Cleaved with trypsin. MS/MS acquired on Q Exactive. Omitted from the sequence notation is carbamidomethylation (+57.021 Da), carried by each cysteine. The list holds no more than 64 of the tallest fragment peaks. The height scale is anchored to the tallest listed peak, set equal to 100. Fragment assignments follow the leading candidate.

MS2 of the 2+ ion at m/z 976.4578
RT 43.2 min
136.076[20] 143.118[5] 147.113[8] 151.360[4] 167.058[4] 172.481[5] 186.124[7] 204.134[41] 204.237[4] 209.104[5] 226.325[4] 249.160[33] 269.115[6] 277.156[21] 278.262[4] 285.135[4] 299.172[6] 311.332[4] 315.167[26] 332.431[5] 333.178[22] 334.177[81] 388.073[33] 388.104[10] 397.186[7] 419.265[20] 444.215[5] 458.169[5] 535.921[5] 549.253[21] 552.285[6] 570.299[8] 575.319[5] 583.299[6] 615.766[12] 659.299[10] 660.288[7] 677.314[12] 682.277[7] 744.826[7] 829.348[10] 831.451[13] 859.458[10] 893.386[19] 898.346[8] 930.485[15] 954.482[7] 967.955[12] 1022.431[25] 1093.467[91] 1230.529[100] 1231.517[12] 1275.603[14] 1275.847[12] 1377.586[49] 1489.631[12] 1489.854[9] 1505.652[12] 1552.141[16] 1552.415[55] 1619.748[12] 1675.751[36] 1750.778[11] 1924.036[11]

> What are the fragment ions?
136.076 [imm(Y)]; 147.113 [y_1]; 186.124 [y_2-H2O]; 204.134 [y_2]; 209.104 [internal HA]; 249.160 [a_2]; 277.156 [b_2]; 285.135 [internal FH]; 299.172 [internal GIQ]; 315.167 [y_3-H2O]; 333.178 [y_3]; 334.177 [b_3]; 549.253 [y_5]; 575.319 [b_5]; 615.766 [y_11++]; 659.299 [y_6-H2O]; 660.288 [y_6-NH3]; 677.314 [y_6]; 893.386 [y_8]; 930.485 [b_8]; 1022.431 [y_9]; 1093.467 [y_10]; 1230.529 [y_11]; 1275.603 [b_11]; 1377.586 [y_12]; 1505.652 [y_13]; 1619.748 [b_14]; 1675.751 [y_15]

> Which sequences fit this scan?
IYGIQFHAETDQSEEGK
P(correct): 0.99

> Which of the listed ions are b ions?
b2, b3, b5, b8, b11 and b14.

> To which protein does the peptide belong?
GMP synthase [glutamine-hydrolyzing] (guaA, A0AAE6M8Q4, Treponema phagedenis), residues 164 to 180.

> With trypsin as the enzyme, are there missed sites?
Count: 0.

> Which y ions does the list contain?
y1, y2, y3, y5, y6, y8, y9, y10, y11, y12, y13 and y15.